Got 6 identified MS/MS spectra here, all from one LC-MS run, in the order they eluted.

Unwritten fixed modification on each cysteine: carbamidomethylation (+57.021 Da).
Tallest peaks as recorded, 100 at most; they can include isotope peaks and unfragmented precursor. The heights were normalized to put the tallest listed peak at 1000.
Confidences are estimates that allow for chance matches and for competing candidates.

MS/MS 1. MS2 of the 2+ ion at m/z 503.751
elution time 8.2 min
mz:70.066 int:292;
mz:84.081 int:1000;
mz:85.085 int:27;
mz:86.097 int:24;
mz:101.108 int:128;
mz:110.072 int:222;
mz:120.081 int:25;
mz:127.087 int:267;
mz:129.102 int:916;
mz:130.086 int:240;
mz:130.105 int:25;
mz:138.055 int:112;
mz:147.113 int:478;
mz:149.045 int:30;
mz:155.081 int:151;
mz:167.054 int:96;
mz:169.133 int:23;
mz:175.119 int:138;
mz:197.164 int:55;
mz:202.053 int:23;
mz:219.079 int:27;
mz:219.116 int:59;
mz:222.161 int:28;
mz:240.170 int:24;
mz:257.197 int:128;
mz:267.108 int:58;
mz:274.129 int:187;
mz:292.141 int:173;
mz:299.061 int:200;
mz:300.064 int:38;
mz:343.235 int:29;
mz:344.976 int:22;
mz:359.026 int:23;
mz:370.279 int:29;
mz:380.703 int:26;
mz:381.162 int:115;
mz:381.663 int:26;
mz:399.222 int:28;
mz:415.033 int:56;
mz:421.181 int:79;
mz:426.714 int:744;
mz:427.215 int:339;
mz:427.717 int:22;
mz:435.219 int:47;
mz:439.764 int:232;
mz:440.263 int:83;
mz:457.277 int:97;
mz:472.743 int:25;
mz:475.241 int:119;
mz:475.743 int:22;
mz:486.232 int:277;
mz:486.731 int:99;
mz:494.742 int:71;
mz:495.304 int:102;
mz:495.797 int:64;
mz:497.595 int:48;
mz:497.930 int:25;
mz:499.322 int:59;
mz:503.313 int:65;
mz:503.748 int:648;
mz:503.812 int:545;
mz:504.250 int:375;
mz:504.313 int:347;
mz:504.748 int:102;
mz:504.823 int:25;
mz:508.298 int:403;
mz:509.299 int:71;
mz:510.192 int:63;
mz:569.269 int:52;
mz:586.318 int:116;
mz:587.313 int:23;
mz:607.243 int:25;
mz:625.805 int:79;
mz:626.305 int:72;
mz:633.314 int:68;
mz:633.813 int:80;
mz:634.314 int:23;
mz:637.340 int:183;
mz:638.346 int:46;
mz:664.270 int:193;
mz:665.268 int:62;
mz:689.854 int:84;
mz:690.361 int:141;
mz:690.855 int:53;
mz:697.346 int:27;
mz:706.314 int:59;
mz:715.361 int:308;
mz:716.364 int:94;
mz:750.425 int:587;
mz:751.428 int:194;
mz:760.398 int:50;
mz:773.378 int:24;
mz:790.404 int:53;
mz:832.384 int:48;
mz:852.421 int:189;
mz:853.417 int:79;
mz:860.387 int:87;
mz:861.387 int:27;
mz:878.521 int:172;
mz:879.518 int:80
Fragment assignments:
70.066,P immonium
84.081,K-NH3 immonium
85.085,K-NH3 immonium isotope
101.108,K immonium
110.072,H immonium
127.087,a2
129.102,y1-H2O
130.086,y1-NH3
130.105,y1-H2O isotope
147.113,y1
155.081,b2
274.129,b3-H2O
292.141,b3
343.235,y3
381.162,b8 2+
381.663,b8 2+ isotope
421.181,b4
426.714,y8 2+
427.215,y8 2+ isotope
427.717,y8 2+ 2nd isotope
457.277,y5
475.241,y9 2+
475.743,y9 2+ isotope
494.742,parent-H2O 2+
503.748,parent 2+
504.250,parent 2+ isotope
504.748,parent 2+ 2nd isotope
586.318,y6
607.243,b6
664.270,b7
665.268,b7 isotope
697.346,y7-H2O
715.361,y7
716.364,y7 isotope
852.421,y8
853.417,y8 isotope
860.387,b9
861.387,b9 isotope
Suggested sequence: GPHEEGGPVK
Estimated probability: 0.99
Probable second peptide in the scan: KKLEPHVR [z=2] - y1 175.119, b2 257.197, b3 370.279, b4 499.322, y4 508.298, y5 637.340, y6 750.425, y7 878.521

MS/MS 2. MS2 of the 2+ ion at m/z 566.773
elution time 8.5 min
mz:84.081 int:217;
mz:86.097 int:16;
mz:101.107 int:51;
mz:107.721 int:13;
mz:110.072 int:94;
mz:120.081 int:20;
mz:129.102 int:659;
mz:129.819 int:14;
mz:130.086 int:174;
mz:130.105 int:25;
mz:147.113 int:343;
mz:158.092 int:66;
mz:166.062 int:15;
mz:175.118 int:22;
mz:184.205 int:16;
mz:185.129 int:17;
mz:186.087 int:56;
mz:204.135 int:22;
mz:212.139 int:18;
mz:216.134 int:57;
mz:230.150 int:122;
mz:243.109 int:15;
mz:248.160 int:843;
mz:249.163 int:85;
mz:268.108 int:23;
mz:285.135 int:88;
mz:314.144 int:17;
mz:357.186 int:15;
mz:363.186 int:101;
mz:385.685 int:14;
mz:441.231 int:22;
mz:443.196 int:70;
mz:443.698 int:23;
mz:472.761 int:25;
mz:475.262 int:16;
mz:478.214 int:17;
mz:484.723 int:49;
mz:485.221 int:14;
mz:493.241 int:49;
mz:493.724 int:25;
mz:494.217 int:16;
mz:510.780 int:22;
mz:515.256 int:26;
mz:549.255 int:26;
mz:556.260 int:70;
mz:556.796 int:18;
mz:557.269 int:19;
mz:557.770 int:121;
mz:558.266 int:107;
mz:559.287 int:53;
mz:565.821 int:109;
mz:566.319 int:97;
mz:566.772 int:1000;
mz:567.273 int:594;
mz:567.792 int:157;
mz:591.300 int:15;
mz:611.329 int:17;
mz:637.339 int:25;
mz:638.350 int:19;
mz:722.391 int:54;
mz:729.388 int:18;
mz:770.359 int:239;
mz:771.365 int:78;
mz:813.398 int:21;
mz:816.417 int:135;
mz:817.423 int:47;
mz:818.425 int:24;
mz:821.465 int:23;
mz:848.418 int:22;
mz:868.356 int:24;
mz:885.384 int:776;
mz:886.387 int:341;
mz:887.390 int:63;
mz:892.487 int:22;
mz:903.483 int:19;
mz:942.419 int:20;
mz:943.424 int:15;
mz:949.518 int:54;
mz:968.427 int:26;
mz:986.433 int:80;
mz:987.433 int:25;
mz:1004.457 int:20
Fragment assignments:
84.081,K-NH3 immonium
101.107,K immonium
110.072,H immonium
120.081,F immonium
129.102,y1-H2O
130.086,y1-NH3
130.105,y1-H2O isotope
147.113,y1
230.150,y2-H2O
248.160,y2
249.163,y2 isotope
285.135,b2
363.186,y3
385.685,b6 2+
441.231,b3
443.196,b7 2+
443.698,b7 2+ isotope
478.214,y4
493.241,y8 2+
493.724,b8 2+
556.260,b4
557.269,b4 isotope
557.770,parent-H2O 2+
566.772,parent 2+
567.273,parent 2+ isotope
770.359,b6
771.365,b6 isotope
848.418,y7
868.356,b7-NH3
885.384,b7
886.387,b7 isotope
887.390,b7 2nd isotope
968.427,b8-H2O
986.433,b8
987.433,b8 isotope
Suggested sequence: FHRDVDDTK
Estimated probability: 0.99

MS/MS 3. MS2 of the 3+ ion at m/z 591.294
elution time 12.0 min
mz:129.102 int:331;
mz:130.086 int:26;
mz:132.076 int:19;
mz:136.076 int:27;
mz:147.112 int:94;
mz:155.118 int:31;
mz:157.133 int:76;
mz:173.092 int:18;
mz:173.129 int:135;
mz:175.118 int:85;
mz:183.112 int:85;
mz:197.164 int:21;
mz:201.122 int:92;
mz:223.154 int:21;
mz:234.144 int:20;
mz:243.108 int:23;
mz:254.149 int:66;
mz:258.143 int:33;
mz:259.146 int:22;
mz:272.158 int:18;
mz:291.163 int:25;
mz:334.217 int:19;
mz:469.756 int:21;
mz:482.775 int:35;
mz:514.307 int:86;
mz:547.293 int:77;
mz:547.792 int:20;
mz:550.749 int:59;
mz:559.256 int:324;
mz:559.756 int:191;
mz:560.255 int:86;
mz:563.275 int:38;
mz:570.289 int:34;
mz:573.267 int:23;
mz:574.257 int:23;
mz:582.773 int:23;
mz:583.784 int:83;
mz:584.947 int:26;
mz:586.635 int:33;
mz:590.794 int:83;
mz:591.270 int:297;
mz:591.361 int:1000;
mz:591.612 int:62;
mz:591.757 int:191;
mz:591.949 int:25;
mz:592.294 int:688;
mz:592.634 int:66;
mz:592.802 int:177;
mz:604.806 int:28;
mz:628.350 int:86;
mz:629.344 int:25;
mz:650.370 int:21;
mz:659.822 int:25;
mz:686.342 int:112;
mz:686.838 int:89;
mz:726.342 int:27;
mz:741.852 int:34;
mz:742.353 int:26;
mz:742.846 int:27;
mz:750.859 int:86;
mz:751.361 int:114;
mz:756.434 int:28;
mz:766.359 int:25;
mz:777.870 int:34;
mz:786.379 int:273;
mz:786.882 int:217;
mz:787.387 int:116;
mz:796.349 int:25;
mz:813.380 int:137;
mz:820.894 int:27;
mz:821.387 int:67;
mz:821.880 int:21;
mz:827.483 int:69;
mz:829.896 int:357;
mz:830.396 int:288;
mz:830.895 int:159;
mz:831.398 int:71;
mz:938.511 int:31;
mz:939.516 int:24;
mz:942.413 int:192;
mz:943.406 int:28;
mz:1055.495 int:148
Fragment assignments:
129.102,y1-H2O
130.086,y1-NH3
136.076,Y immonium
147.112,y1
173.129,a2
183.112,b2-H2O
201.122,b2
254.149,b3-H2O
272.158,b3
482.775,y8 2+
514.307,y4
547.293,y9 2+
547.792,y9 2+ isotope
604.806,y10 2+
628.350,y5
686.342,y11 2+
686.838,y11 2+ isotope
741.852,y12-H2O 2+
742.353,y12-H2O 2+ isotope
750.859,y12 2+
751.361,y12 2+ isotope
756.434,y6
777.870,y13-NH3 2+
786.379,y13 2+
786.882,y13 2+ isotope
787.387,y13 2+ 2nd isotope
813.380,b14 2+
820.894,y14-H2O 2+
821.387,y14-NH3 2+
827.483,y7
829.896,y14 2+
830.396,y14 2+ isotope
830.895,y14 2+ 2nd isotope
831.398,y14 2+ 3rd isotope
Suggested sequence: LSAEYDEHAKNPNRK
Estimated probability: 0.99

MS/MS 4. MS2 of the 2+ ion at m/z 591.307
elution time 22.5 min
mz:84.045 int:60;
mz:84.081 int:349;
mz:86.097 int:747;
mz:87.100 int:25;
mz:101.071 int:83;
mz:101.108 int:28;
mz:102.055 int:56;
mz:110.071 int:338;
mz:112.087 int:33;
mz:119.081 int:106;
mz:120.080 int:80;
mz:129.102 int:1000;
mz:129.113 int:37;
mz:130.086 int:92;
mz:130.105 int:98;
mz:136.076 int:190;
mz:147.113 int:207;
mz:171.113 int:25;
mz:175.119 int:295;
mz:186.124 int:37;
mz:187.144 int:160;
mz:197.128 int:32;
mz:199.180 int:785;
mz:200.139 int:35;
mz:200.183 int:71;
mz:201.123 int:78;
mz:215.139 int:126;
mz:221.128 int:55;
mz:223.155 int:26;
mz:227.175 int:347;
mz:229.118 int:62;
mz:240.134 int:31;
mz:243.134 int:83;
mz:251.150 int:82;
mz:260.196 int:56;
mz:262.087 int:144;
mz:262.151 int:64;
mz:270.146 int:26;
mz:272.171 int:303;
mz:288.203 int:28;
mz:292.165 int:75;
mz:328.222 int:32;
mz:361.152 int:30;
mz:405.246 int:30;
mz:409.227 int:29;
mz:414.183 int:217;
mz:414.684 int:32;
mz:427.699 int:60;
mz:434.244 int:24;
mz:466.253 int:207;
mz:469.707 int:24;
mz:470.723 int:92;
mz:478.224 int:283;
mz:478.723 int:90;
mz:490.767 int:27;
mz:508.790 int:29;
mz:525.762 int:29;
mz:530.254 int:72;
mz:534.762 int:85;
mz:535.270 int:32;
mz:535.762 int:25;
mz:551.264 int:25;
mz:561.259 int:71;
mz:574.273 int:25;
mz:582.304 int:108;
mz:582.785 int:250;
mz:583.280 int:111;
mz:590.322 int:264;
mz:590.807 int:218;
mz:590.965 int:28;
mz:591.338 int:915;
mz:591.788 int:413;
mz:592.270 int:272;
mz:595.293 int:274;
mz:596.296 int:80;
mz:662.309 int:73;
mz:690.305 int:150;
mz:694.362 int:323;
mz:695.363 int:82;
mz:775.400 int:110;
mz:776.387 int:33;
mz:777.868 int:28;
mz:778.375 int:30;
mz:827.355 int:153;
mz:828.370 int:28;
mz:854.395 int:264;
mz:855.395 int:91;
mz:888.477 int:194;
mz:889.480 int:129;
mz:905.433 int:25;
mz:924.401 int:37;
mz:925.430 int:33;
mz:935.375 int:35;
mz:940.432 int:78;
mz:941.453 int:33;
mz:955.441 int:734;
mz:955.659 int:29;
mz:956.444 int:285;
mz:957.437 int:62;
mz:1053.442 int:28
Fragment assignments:
84.045,E-H2O immonium
86.097,L/I immonium
87.100,L/I immonium isotope
102.055,E immonium
110.071,H immonium
112.087,R-NH3 immonium
129.113,R immonium
175.119,y1
187.144,IT-CO internal
197.128,IT-H2O internal
199.180,a2
200.183,a2 isotope
201.123,VE-CO internal
215.139,IT internal
227.175,b2
229.118,VE internal
262.087,TC internal
272.171,y2
328.222,b3
361.152,TCV internal
409.227,y3
427.699,y7 2+
466.253,y4
469.707,y8-NH3 2+
478.224,y8 2+
478.723,y8 2+ isotope
525.762,y9-H2O 2+
534.762,y9 2+
582.304,parent-H2O 2+
595.293,y5
596.296,y5 isotope
694.362,y6
695.363,y6 isotope
854.395,y7
855.395,y7 isotope
955.441,y8
956.444,y8 isotope
Suggested sequence: LITCVEGHPR
Estimated probability: 0.99

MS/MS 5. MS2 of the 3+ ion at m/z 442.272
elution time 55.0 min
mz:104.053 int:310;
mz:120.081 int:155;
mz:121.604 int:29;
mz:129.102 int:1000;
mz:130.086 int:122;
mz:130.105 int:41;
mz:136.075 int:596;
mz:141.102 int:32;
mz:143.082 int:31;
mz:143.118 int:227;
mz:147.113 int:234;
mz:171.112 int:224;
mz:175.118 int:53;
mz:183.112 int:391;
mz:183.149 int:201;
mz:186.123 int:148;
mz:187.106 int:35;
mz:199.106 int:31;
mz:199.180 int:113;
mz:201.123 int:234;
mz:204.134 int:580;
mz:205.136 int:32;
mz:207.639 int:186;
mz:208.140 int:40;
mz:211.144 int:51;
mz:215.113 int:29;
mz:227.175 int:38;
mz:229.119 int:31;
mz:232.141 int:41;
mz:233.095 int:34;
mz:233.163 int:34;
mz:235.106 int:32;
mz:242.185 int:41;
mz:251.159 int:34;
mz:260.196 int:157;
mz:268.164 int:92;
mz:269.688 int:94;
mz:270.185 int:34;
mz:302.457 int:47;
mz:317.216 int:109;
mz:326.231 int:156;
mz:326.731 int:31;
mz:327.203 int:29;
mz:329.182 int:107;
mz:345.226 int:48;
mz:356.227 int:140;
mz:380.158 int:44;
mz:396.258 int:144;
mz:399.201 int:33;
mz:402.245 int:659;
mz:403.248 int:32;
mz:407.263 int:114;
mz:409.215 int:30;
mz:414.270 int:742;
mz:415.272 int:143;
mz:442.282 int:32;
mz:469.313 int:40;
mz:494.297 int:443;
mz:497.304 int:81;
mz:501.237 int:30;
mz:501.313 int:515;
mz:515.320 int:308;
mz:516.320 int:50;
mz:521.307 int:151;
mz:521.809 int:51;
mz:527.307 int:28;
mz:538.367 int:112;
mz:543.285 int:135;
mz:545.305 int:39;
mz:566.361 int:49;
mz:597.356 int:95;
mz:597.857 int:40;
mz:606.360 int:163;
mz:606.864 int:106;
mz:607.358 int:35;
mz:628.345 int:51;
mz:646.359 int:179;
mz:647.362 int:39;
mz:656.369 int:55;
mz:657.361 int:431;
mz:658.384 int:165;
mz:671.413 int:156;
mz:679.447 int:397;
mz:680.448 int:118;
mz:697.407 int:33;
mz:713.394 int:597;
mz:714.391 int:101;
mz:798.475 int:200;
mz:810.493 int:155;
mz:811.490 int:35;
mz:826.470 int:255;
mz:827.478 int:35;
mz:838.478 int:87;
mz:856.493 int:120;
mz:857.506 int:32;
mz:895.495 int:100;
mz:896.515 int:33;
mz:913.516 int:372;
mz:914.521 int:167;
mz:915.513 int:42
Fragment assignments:
104.053,M immonium
129.102,y1-H2O
130.086,y1-NH3
130.105,y1-H2O isotope
143.118,a2
147.113,y1
171.112,b2
186.123,y2-H2O
187.106,y2-NH3
204.134,y2
205.136,y2 isotope
207.639,y4 2+
208.140,y4 2+ isotope
268.164,GPL internal
317.216,y3
356.227,GLKG internal
396.258,y4-H2O
414.270,y4
415.272,y4 isotope
469.313,b5
497.304,y5-H2O
515.320,y5
516.320,y5 isotope
521.307,y10 2+
521.809,y10 2+ isotope
538.367,a6
566.361,b6
597.356,y12-H2O 2+
597.857,y12-H2O 2+ isotope
606.360,y12 2+
606.864,y12 2+ isotope
628.345,y6-H2O
646.359,y6
647.362,y6 isotope
679.447,b7
680.448,b7 isotope
810.493,b8
811.490,b8 isotope
838.478,y8-H2O
856.493,y8
895.495,y9-H2O
913.516,y9
914.521,y9 isotope
Suggested sequence: IGLKGPLMTPIGK
Estimated probability: 0.99

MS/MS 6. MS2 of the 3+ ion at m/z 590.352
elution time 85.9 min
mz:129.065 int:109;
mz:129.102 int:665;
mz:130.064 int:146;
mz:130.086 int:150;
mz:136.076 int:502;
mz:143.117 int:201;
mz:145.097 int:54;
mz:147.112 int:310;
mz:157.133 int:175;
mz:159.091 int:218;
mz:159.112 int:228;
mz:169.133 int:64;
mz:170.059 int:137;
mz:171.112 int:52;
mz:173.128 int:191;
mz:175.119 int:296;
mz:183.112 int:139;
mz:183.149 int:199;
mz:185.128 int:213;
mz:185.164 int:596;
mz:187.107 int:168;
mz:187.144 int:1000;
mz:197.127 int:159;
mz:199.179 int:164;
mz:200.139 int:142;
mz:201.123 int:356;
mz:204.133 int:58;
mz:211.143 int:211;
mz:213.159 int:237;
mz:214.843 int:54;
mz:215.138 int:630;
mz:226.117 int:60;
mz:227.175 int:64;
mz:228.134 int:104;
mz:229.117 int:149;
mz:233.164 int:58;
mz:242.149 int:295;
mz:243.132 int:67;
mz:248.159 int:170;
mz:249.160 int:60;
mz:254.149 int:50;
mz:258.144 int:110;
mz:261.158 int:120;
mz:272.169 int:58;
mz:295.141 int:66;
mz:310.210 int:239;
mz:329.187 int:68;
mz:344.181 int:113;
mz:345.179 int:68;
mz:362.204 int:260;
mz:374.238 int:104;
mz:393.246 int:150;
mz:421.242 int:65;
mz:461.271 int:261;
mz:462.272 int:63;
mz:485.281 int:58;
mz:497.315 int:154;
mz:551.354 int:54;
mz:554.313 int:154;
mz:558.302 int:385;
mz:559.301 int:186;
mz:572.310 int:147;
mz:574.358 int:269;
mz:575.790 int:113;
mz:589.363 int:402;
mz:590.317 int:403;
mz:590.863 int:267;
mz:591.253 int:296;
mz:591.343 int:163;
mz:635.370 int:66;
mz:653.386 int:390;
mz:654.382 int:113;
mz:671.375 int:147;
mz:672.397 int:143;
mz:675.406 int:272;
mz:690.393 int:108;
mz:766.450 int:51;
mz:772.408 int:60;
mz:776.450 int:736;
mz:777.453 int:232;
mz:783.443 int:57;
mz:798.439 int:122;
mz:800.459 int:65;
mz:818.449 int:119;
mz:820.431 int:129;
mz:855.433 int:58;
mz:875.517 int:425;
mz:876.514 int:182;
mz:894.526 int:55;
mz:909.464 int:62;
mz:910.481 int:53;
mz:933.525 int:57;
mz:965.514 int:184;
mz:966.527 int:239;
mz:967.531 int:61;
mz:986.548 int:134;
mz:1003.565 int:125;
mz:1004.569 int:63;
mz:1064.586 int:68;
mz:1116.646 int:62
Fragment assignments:
129.102,y1-H2O
130.086,y1-NH3
147.112,y1
187.144,a2
197.127,b2-H2O
215.138,b2
248.159,y2
249.160,y2 isotope
310.210,PLV internal
344.181,b3
345.179,y3-NH3
362.204,y3
461.271,y4
462.272,y4 isotope
551.354,PLVLQ internal
554.313,b5
574.358,y5
635.370,b6-H2O
653.386,b6
675.406,y6
776.450,y7
777.453,y7 isotope
875.517,y8
876.514,y8 isotope
894.526,b8
986.548,y9-NH3
Suggested sequence: TLEPLVLQVTTLVNTK
Estimated probability: 0.99

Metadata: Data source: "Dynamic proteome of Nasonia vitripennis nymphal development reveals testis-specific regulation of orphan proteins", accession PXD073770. Sample species: Nasonia vitripennis. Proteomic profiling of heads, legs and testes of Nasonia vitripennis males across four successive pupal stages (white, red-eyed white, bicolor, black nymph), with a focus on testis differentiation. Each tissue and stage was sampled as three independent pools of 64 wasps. The sample was digested using trypsin. Spectra from Q Exactive HF.